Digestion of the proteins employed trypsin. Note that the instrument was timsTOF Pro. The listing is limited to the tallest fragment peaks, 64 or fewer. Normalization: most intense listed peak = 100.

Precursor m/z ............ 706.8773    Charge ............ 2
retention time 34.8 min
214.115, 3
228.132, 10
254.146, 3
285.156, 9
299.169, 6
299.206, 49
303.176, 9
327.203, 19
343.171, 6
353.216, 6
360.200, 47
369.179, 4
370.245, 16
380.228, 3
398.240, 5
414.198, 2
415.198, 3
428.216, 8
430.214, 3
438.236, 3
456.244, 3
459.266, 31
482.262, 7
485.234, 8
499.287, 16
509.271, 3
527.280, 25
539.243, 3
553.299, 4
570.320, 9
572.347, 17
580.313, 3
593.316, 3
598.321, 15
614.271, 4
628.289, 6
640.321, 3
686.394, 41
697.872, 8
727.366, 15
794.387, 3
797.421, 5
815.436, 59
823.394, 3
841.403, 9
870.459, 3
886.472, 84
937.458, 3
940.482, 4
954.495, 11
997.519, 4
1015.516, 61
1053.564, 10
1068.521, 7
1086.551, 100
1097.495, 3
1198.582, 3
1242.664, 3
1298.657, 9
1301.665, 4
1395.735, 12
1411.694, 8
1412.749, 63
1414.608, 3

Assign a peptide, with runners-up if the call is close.
LGGVAEAENLVGGAR - 0.99

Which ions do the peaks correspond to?
y11+ = 1086.55 | y9+ = 886.47 | precursor+ = 1412.75 | y10+ = 1015.52 | y8+ = 815.44 | a4+ = 299.21 | y4+ = 360.20 | y7+ = 686.39 | y5+ = 459.27 | b6+ = 527.28 | b4+ = 327.20 | y6+ = 572.35 | a6+ = 499.29 | a5+ = 370.25 | b7+ = 598.32 | b8+ = 727.37 | b10+ = 954.50 | b11+ = 1053.56 | b3+ = 228.13 | int(GGVA) = 285.16 | a7+ = 570.32 | b9+ = 841.40 | y3+ = 303.18 | precursor-H2O++ = 697.87 | int(AENL) = 428.22 | y4-NH3+ = 343.17 | b5+ = 398.24 | y8-H2O+ = 797.42 | y10-H2O+ = 997.52 | b10-NH3+ = 937.46 | b6-H2O+ = 509.27 | b7-H2O+ = 580.31 | b5-H2O+ = 380.23 | int(ENLV) = 456.24 | b9-H2O+ = 823.39 | y12++ = 593.32

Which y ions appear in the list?
y3, y4, y5, y6, y7, y8, y9, y10, y11 and y12.

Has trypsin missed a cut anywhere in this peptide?
Missed sites: 0.